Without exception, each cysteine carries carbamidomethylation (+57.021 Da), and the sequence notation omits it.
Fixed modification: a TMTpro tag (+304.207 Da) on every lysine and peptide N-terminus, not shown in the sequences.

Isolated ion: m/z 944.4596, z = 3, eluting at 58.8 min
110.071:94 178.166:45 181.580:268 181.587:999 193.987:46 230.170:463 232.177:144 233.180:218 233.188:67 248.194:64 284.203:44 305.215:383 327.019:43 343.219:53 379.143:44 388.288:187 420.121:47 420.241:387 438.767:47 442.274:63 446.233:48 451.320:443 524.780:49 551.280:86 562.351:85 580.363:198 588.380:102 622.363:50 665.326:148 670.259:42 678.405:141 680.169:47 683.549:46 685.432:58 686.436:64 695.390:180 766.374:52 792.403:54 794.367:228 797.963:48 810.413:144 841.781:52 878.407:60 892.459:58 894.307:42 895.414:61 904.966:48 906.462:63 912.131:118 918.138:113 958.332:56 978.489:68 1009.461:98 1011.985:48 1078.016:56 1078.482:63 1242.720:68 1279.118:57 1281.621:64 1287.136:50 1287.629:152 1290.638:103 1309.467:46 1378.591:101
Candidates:
* DMNETNS[Phospho]NADIKDDEK | secure
PTMs: phosphorylation on S7 | Molecular formula: C95[13C]21H191N24[15N]6O46PS | Bonds covered: 12 of 15 | Precursor neutral mass: 2830.357 Da | Order taken from the database: S7-D10
Labelled peaks: 305.22 intact tag; 420.24 b1; 451.32 y1; 551.28 b2; 562.35 y2-H2O; 580.36 y2; 665.33 b3; 678.41 y6²⁺; 695.39 y3; 766.37 a4; 792.40 y4-H2O; 794.37 b4; 810.41 y4; 895.41 b5; 1009.46 b6; 1078.48 b7-H3PO4; 1242.72 y5; 1378.59 b10-H3PO4

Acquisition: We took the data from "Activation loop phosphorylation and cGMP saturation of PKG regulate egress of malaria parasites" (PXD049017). Organism of origin: Plasmodium falciparum 3D7. Conditions of this sample: strain: 3D7; material: schizonts; treatment: compound 2 for 2 h then washout for 15 min; extract: phosphopeptides (SMOAC TiO2 and Fe-NTA), high pH reversed-phase fraction; tmt mix: PKG-GFP control, pkg T695A and pkg T695E lines (rapamycin treated), 3 biological x 2 technical replicates; fraction: 4. The proteins were cleaved with trypsin. Spectra from Orbitrap Eclipse, fragmentation method HCD.